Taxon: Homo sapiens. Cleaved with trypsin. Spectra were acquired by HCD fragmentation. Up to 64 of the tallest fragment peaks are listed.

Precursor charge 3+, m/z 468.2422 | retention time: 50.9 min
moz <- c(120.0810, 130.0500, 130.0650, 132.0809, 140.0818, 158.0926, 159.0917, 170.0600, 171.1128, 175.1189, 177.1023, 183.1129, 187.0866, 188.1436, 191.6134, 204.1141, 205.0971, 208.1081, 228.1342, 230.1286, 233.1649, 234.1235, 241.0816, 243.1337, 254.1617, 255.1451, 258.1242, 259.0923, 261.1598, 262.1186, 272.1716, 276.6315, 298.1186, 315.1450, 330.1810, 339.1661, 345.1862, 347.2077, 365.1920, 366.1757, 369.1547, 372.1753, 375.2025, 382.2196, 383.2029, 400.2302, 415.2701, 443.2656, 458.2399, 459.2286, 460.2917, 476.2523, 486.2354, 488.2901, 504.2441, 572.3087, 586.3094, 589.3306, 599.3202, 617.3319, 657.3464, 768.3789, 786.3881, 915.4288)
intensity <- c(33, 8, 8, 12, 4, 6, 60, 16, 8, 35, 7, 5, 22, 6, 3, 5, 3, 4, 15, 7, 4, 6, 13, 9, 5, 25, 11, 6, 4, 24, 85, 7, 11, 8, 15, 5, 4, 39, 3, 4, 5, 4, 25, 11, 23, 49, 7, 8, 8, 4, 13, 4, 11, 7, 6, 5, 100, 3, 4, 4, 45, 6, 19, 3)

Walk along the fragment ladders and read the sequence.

The precursor has m/z 468.2422 and charge 3+, which gives a neutral mass of 1401.705 Da.

y series, C-terminal end first, starting from the mass of water plus a proton (19.018):
y1 175.1189: +156.1011 = R
y2 272.1716: +97.0527 = P
y3 400.2302: +128.0586 = Q
y4 586.3094: +186.0792 = W
y5 657.3464: +71.0370 = A
y6 786.3881: +129.0417 = E
y7 915.4288: +129.0407 = E
Interval from the last y ion to the full peptide (MH+): 487.28 = residues not identified by this step

b series | from N-terminus | start H+ (1.007):
b2 171.1128: +170.1055 = a gap (could be A + V, or G + L/I, in either order)
b3 228.1342: +57.0214 = G
b4 375.2025: +147.0683 = F
b5 488.2901: +113.0876 = L/I
b6 617.3319: +129.0418 = E

Together the steps give <170.1055>GFLEEAWQPR, with each open stretch written as its mass. Any L could be I.

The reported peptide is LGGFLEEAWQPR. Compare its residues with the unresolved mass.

LG accounts for the 170.1055 gap (calc. 170.106).
Total: 1401.704 Da calculated, 1401.705 Da from the precursor.

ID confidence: 99%
Explained peaks: [(120.0810, "Imm-F"), (158.0926, "y(1)-NH3+"), (159.0917, "Imm-W"), (171.1128, "b(2)+"), (175.1189, "y(1)+"), (177.1023, "GF-CO internal"), (205.0971, "GF internal"), (228.1342, "b(3)+"), (230.1286, "AW-CO internal"), (233.1649, "FL-CO internal"), (241.0816, "EE-H2O internal"), (243.1337, "LE internal"), (254.1617, "y(2)-H2O+"), (255.1451, "y(2)-NH3+"), (258.1242, "AW internal"), (259.0923, "EE internal"), (261.1598, "FL internal"), (262.1186, "GGF internal"), (272.1716, "y(2)+"), (315.1450, "WQ internal"), (347.2077, "a(4)+"), (372.1753, "LEE internal"), (375.2025, "b(4)+"), (382.2196, "y(3)-H2O+"), (383.2029, "y(3)-NH3+"), (400.2302, "y(3)+"), (460.2917, "a(5)+"), (488.2901, "b(5)+"), (586.3094, "y(4)+"), (589.3306, "a(6)+"), (599.3202, "b(6)-H2O+"), (617.3319, "b(6)+"), (657.3464, "y(5)+"), (768.3789, "y(6)-H2O+"), (786.3881, "y(6)+"), (915.4288, "y(7)+")]